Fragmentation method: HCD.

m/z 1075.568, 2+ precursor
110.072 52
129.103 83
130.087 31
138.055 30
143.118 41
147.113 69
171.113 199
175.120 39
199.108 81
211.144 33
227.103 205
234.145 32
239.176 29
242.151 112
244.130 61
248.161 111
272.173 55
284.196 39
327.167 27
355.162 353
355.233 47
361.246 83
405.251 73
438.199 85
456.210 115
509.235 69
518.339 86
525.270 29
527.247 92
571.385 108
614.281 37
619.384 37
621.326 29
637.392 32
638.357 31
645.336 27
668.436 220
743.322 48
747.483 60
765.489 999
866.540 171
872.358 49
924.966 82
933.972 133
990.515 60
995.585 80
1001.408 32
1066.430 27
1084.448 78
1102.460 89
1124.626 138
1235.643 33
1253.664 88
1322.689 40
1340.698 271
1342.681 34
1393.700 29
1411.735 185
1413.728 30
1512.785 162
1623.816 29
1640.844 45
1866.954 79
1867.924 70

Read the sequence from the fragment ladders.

In neutral form, the 2+ precursor at m/z 1075.568 has a mass of 2149.121 Da.

y-ion series, C-terminus onward, starting at 19.018 (water plus a proton):
y1 147.113: +128.095 = K
y2 248.161: +101.048 = T
y3 361.246: +113.085 = L/I
y5 571.385: +210.139 = tentatively L/I + P, order unknown
y6 668.436: +97.051 = P
y7 765.489: +97.053 = P
y8 866.540: +101.051 = T
y9 995.585: +129.045 = E
y10 1124.626: +129.041 = E
y11 1253.664: +129.038 = E
y12 1340.698: +87.034 = S
y13 1411.735: +71.037 = A
y14 1512.785: +101.050 = T
y15 1640.844: +128.059 = Q
y17 1866.954: +226.110 = tentatively E + P, order unknown
Spacing between the final y ion and MH+: 283.17 = a gap that this step does not resolve

The b ions, taken from the N-terminus, build up from a proton (1.007):
b2 171.113: +170.106 = tentatively A + V, or G + L/I, order unknown
b3 284.196: +113.083 = L/I
b(n) 638.357: +354.161 = a gap that this step does not resolve

Result: [170.106 Da]L[226.110 Da]QTASEEETPP[210.139 Da]LTK, incomplete where a mass is shown. Read L as L or I.

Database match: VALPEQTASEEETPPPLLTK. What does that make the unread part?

- VA: calculated 170.106, observed 170.106
- PE: calculated 226.095, observed 226.110
- PL: calculated 210.137, observed 210.139
Peptide mass: 2149.115 Da (calculated).

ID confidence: 99%
Peaks accounted for: 129.10 [y1-H2O], 130.09 [y1-NH3], 143.12 [a2], 147.11 [y1], 171.11 [b2], 199.11 [int. TP], 211.14 [int. LP], 227.10 [int. PE], 248.16 [y2], 284.20 [b3], 355.16 [int. PEQ], 361.25 [y3], 405.25 [int. PPPL], 456.21 [int. PEQT], 518.34 [int. PPPLL], 527.25 [int. PEQTA], 571.39 [y5], 614.28 [int. PEQTAS], 619.38 [int. PPPLLT], 621.33 [b6-NH3], 638.36 [b6], 668.44 [y6], 747.48 [y7-H2O], 765.49 [y7], 866.54 [y8], 924.97 [y17-H2O^2], 933.97 [y17^2], 990.52 [y18^2], 995.59 [y9], 1124.63 [y10], 1253.66 [y11], 1322.69 [y12-H2O], 1340.70 [y12], 1411.74 [y13], 1512.79 [y14], 1623.82 [y15-NH3], 1640.84 [y15], 1866.95 [y17]